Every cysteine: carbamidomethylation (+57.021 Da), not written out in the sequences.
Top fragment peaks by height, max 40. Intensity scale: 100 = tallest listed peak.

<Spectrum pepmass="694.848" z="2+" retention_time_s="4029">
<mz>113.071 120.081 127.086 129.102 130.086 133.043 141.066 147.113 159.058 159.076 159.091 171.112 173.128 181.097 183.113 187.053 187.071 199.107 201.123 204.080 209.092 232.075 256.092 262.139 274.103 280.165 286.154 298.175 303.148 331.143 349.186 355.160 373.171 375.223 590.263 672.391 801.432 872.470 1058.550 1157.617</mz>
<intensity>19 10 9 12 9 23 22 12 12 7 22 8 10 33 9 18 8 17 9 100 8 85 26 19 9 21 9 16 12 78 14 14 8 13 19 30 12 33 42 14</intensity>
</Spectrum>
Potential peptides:
1. CAVWAEPTVIDK (prob. 99%)
Molecular formula: C62H97N15O19S; Bonds covered: 8 of 11; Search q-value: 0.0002; Order taken from the database: C1-A2, P7-V9
Fragment assignments: y_1-18 at 129.10, y_1-17 at 130.09, a_1 at 133.04, y_1 at 147.11, immonium W at 159.09, internal AV at 171.11, internal TV-28 at 173.13, internal PT-18 at 181.10, internal TV-18 at 183.11, internal PT at 199.11, internal TV at 201.12, a_2 at 204.08, b_2 at 232.08, y_2 at 262.14, internal PTV-18 at 280.17, internal VW at 286.15, internal PTV at 298.18, a_3 at 303.15, b_3 at 331.14, y_3 at 375.22, y_6 at 672.39, y_7 at 801.43, y_8 at 872.47, y_9 at 1058.55, y_10 at 1157.62

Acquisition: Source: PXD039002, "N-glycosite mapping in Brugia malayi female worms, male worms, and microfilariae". The sample was sourced from Brugia malayi. Recorded for this sample: material: microfilariae; time: microfilariae; treatment: PNGase F deglycosylation in 18O water; extract: total tryptic peptides (no enrichment). Protein cleavage by trypsin. Acquisition details: instrument Q Exactive, fragmentation HCD.